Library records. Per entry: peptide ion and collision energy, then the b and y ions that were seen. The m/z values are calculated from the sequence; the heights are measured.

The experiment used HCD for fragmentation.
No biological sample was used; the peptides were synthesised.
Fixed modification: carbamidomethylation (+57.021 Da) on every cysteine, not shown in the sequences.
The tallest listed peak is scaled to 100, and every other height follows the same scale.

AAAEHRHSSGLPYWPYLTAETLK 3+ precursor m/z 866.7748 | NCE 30
143.081	2	b2
147.113	6	y1
214.119	2	b3
361.245	3	y3
430.710	2	b8(2+)
480.220	2	b5
490.287	6	y4
502.736	26	b10(2+)
518.290	15	y9(2+)
559.279	61	b11(2+)
561.324	8	y5
607.805	26	b12(2+)
611.329	9	y10(2+)
636.321	6	b6
662.372	14	y6
689.337	43	b13(2+)
741.387	6	y12(2+)
775.456	12	y7
782.376	15	b14(2+)
830.903	5	b15(2+)
912.434	2	b16(2+)
938.519	15	y8
1004.466	10	b10
1035.572	100	y9
1117.550	47	b11
1119.540	3	b20(2+)
1221.651	17	y10
1377.666	10	b13
1384.715	6	y11
1481.767	8	y12
1563.745	5	b14

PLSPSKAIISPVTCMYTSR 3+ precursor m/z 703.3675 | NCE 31
175.119	16	y1
211.144	39	b2
262.151	4	y2
298.176	33	b3
341.200	3	b7(2+)
363.199	7	y3
409.170	4	y6(2+)
459.694	6	y7(2+)
526.262	23	y4
546.327	11	b11(2+)
557.755	36	y9(2+)
601.271	10	y10(2+)
657.302	31	y5
681.393	7	b7
794.477	20	b8
817.333	46	y6
857.437	3	y15(2+)
905.963	5	y16(2+)
907.561	13	b9
918.381	100	y7
949.479	17	y17(2+)
994.593	19	b10
1017.449	25	y8
1114.502	69	y9
1190.714	3	b12
1201.534	39	y10
1314.618	16	y11
1427.702	5	y12
1498.739	6	y13

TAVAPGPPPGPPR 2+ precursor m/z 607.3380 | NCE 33
173.092	38	b2
175.119	8	y1
272.160	70	b3
310.679	5	y6(2+)
343.198	16	b4
359.206	48	y7(2+)
369.224	3	y3
387.716	5	y8(2+)
426.246	1	y4
436.243	61	y9(2+)
471.761	23	y10(2+)
523.299	9	y5
620.352	15	y6
717.404	16	y7
774.426	15	y8
871.478	100	y9
942.504	11	b11
942.516	11	y10
1041.584	2	y11

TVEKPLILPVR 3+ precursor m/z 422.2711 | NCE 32
175.119	23	y1
186.124	11	y3(2+)
201.123	14	b2
242.666	2	y4(2+)
274.187	6	y2
278.160	1	b5(2+)
330.166	3	b3
334.703	1	b6(2+)
355.750	1	y6(2+)
371.240	100	y3
391.245	1	b7(2+)
404.276	9	y7(2+)
458.261	2	b4
484.324	35	y4
532.845	1	y9(2+)
555.314	1	b5
582.379	2	y10(2+)
597.408	16	y5
668.398	11	b6
710.492	6	y6
781.482	8	b7
807.545	29	y7
894.566	1	b8
935.640	1	y8

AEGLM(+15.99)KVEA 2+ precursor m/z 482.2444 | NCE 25
201.087	100	b2
219.098	11	y2
258.108	14	b3
297.152	1	y5(2+)
353.694	3	y6(2+)
371.193	4	b4
373.199	6	b7(2+)
382.205	15	y7(2+)
437.721	27	b8(2+)
446.261	12	y4
446.726	11	y8(2+)
518.228	4	b5
593.296	28	y5
646.323	7	b6
706.380	6	y6
745.391	38	b7
763.402	83	y7
874.434	14	b8
892.444	4	y8

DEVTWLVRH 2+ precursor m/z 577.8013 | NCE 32
156.077	18	y1
245.077	100	b2
312.178	15	y2
344.145	19	b3
355.708	6	y5(2+)
406.232	12	y6(2+)
411.246	24	y3
445.193	14	b4
455.767	8	y7(2+)
520.288	1	y8(2+)
524.330	48	y4
631.272	2	b5
710.410	61	y5
744.356	1	b6
811.457	94	y6
910.526	23	y7
999.526	8	b8

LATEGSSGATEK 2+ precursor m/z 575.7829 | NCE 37
147.113	34	y1
185.128	67	b2
276.155	30	y2
377.203	21	y3
505.262	22	y5
592.294	24	y6
679.326	24	y7
736.347	100	y8
865.390	33	y9
966.437	50	y10
1037.475	18	y11

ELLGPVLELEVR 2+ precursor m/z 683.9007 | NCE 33
175.119	12	y1
243.134	66	b2
274.187	9	y2
356.218	5	b3
403.230	12	y3
413.239	3	b4
477.785	38	y8(2+)
506.295	7	y9(2+)
516.314	22	y4
562.837	4	y10(2+)
609.361	4	b6
645.357	44	y5
722.445	1	b7
758.441	68	y6
857.509	16	y7
954.562	66	y8
1011.583	100	y9
1124.667	32	y10

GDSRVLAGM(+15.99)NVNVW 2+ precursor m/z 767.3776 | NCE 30
173.056	2	b2
205.097	100	y1
304.166	46	y2
416.189	12	b4
452.221	13	b9(2+)
509.243	36	b10(2+)
515.257	16	b5
558.777	48	b11(2+)
615.798	21	b12(2+)
628.341	50	b6
665.333	76	b13(2+)
699.378	57	b7
738.867	4	y13(2+)
756.400	13	b8
903.435	28	b9
1017.478	33	b10
1116.547	41	b11
1230.590	52	b12
1329.658	12	b13

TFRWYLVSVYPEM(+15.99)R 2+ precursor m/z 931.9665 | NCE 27
175.119	32	y1
322.154	100	y2
405.224	51	b3
548.250	22	y4
711.313	13	y5
807.909	8	y12(2+)
867.451	8	b6
897.413	25	y7
966.520	12	b7
996.482	8	y8
1152.620	10	b9
1315.683	49	b10
1458.709	9	y11
1541.779	47	b12

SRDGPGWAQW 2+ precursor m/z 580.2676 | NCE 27
205.097	50	y1
244.140	4	b2
333.156	20	y2
359.167	3	b3
378.675	15	b7(2+)
404.193	7	y3
414.193	27	b8(2+)
416.189	6	b4
478.223	17	b9(2+)
513.242	1	b5
570.263	16	b6
590.272	1	y4
744.346	3	y6
756.342	77	b7
801.368	1	y7
827.379	78	b8
916.395	1	y8
955.438	100	b9

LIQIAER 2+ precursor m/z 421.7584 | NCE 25
175.119	7	y1
227.175	23	b2
244.645	1	y4(2+)
304.162	5	y2
308.674	6	y5(2+)
355.234	11	b3
365.216	5	y6(2+)
375.199	21	y3
468.318	1	b4
488.283	33	y4
539.355	1	b5
616.341	100	y5
668.398	1	b6
729.425	7	y6